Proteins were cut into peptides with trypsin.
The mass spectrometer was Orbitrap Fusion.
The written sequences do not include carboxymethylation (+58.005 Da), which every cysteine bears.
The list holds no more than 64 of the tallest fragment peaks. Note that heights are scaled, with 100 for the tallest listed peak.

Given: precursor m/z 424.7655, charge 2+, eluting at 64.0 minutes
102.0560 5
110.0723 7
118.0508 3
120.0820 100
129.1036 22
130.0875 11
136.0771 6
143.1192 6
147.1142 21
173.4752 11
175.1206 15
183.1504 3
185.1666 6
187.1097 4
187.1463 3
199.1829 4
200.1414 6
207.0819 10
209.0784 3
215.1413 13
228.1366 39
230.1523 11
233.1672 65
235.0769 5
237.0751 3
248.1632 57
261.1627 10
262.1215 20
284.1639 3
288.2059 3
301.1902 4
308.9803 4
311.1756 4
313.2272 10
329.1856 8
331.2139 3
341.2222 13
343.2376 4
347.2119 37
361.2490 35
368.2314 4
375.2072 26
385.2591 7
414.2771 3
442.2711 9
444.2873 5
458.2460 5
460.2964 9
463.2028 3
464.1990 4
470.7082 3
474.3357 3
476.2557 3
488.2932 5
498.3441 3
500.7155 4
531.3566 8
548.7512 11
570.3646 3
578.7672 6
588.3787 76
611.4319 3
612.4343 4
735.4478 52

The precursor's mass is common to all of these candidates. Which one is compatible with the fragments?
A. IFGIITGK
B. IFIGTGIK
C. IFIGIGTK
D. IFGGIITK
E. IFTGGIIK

D, which is IFGGIITK.

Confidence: almost certain
Peak assignments: imm. F at 120.0820, y1-H2O at 129.1036, y1-NH3 at 130.0875, y1 at 147.1142, int(IT-CO) at 187.1463, int(IT) at 215.1413, int(GGI) at 228.1366, y2-H2O at 230.1523, a2 at 233.1672, y2 at 248.1632, b2 at 261.1627, int(FGG) at 262.1215, int(GGII) at 341.2222, y3-H2O at 343.2376, a4 at 347.2119, y3 at 361.2490, y7^2 at 368.2314, b4 at 375.2072, a5 at 460.2964, y4 at 474.3357, b5 at 488.2932, y5 at 531.3566, y6-H2O at 570.3646, y6 at 588.3787, y7 at 735.4478